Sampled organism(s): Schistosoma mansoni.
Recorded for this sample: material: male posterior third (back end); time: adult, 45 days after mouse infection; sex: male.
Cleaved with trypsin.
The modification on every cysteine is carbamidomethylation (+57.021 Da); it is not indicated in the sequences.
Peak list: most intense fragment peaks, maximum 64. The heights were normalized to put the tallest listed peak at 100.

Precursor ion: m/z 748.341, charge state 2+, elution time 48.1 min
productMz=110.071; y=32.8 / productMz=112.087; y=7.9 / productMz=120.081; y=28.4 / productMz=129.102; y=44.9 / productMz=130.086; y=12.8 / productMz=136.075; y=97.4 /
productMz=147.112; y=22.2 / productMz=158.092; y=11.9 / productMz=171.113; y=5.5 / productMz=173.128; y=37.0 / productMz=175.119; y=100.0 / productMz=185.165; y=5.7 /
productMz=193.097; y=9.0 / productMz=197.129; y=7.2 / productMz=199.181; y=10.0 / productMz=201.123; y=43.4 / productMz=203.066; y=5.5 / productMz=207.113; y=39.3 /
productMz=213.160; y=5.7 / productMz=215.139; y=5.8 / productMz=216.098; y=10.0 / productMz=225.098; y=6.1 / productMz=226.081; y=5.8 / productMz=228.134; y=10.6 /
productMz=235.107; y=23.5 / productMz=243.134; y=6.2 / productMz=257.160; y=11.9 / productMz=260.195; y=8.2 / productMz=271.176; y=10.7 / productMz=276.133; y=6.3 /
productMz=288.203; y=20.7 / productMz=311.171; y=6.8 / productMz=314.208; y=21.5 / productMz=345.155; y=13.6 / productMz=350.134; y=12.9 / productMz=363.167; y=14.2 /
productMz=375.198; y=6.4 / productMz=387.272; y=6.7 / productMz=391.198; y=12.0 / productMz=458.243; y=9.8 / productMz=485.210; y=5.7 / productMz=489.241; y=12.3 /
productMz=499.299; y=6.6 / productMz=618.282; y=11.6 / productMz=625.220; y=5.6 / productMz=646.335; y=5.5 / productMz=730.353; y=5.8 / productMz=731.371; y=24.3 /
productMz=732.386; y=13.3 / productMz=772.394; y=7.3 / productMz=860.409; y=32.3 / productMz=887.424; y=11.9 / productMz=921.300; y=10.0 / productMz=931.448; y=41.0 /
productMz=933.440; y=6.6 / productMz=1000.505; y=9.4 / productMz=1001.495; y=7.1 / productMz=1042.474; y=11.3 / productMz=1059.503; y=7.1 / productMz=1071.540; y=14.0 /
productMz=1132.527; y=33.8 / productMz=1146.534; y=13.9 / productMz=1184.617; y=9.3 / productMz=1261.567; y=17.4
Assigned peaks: imm R-NH3 = 112.09, imm Y = 136.08, y1-NH3 = 158.09, y1 = 175.12, int. DS = 203.07, a2 = 207.11, int. EL-CO = 215.14, int. SQ = 216.10, b2 = 235.11, int. EL = 243.13, b3 = 350.13, y3 = 375.20, y4 = 489.24, y5 = 618.28, y6 = 731.37, y7 = 860.41, y8 = 931.45, y9-NH3 = 1042.47, y9 = 1059.50, y10 = 1146.53, y11 = 1261.57
Top candidate: YADSQAELENAQ[+0.9840]R
Assignment confidence: probable, 90%
Not ruled out: YADSQAELEN[+0.9840]AQR (unlikely, 5%)
Same sequence; the site is what is uncertain.
PTMs: deamidation on Q12
Formula: C61H94N18O26
Intensity explained: 46%
Cleavages seen: 10 of 12
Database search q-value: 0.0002